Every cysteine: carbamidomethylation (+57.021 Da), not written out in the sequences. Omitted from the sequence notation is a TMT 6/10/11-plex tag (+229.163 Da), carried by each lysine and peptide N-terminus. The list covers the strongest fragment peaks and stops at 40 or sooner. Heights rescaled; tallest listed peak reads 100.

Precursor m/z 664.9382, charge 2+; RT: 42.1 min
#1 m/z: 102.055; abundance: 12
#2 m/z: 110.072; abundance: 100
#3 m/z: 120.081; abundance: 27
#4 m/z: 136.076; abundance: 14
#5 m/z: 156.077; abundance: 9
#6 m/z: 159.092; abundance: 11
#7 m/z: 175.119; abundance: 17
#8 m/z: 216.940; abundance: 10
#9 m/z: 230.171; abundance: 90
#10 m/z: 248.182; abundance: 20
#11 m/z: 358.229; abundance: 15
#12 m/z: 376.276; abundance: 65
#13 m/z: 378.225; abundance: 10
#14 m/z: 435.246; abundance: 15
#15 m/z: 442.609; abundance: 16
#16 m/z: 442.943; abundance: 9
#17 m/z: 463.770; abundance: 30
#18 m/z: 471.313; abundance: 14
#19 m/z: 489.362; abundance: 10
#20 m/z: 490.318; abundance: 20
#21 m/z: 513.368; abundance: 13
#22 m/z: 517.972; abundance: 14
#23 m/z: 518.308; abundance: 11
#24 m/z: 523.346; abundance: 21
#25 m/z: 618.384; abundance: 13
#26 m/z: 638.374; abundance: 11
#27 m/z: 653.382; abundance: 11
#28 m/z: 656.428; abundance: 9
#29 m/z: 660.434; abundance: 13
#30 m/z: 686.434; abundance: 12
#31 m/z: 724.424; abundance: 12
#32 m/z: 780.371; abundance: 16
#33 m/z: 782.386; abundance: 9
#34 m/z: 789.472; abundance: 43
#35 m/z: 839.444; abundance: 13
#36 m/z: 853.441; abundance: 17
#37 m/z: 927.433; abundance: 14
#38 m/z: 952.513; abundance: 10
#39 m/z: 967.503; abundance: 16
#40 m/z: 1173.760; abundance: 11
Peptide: QLQQLLK
Assignment confidence: tentative
Close rivals: QQLQLLK (speculative); QLIVGVNK (speculative)
Ions assigned, assuming the first: 230.171 intact tag, 358.229 b1, 376.276 y1, 471.313 b2, 489.362 y2, 656.428 p-17^2+

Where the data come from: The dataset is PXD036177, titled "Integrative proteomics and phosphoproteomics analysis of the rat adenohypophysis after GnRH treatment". Source species: Rattus norvegicus. Recorded for this sample: material: adenohypophysis; multiplexed conditions: negative control and GnRH (gonadorelin) treated. Proteins were digested with trypsin. Acquisition: HCD on Q Exactive HF.